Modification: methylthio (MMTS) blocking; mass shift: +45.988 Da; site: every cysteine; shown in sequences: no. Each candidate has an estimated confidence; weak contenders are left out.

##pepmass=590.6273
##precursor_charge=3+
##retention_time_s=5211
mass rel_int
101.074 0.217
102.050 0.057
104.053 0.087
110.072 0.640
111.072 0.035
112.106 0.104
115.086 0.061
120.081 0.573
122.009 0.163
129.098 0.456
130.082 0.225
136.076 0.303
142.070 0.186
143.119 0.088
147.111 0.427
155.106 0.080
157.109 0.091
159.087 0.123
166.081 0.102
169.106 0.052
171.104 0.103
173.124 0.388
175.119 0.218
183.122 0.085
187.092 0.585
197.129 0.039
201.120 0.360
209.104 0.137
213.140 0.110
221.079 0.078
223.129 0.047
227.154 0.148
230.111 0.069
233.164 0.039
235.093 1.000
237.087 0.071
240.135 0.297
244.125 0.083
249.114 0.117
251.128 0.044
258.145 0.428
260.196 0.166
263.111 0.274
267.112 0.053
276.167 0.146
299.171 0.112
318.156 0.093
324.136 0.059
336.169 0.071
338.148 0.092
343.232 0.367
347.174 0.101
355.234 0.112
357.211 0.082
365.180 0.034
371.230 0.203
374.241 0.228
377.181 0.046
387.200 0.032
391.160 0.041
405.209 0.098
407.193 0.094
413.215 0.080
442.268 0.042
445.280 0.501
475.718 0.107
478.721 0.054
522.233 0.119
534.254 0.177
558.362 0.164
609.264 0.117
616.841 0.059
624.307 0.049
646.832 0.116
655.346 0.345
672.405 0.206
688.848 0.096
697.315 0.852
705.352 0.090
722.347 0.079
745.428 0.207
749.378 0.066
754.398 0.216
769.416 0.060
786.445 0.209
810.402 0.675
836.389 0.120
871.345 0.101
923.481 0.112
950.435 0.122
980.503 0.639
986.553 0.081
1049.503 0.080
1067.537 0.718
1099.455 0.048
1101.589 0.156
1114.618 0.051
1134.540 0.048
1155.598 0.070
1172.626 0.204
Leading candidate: LCPTHADSLNNLANIK - near certain, 99%
PTMs: only the fixed ones | Formula: C74H124N22O24S2 | Calculated mass: 1768.8600 Da | Share of listed intensity explained: 30% | Bonds covered: 13 of 15 | Protein: UDP-N-acetylglucosamine--peptide N-acetylglucosaminyltransferase 110 kDa subunit (OGT, A0A8V0YYY4) | Location: 322-337 | Taxon: Gallus gallus | Precursor neutral mass: 1768.860 Da | Order taken from the database: L1-C2, P3-T4
Marked peaks:
235.093 → a2
110.072 → immonium H
445.280 → y4
147.111 → y1
655.346 → y12(2+)
374.241 → y3
754.398 → y14(2+)
786.445 → y7
672.405 → y6
1172.626 → y11
260.196 → y2
558.362 → y5
1101.589 → y10
522.233 → internal PTHAD
609.264 → internal PTHADS
646.832 → y12-NH3(2+)
299.171 → internal NLA
871.345 → b8
318.156 → internal PTH-H2O
357.211 → y3-NH3
986.553 → y9
413.215 → internal NNLA
336.169 → internal PTH
1155.598 → y11-NH3
769.416 → y7-NH3
Another precursor seems to contribute: ISGLIYEETR (2+, m/z 590.81): y1 175.119, b3 258.145, y2 276.167, b4 371.230, y3 405.209, y4 534.254, y5 697.315, y6 810.402, y7 923.481, y8 980.503, y9 1067.537

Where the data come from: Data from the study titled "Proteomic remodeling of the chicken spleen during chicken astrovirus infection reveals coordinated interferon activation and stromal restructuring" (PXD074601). This one is from Gallus gallus. Experimental condition: strain: specific-pathogen-free White Leghorn; material: spleen; time: 4 days post-infection. The protease here was trypsin. Instrument = Q Exactive.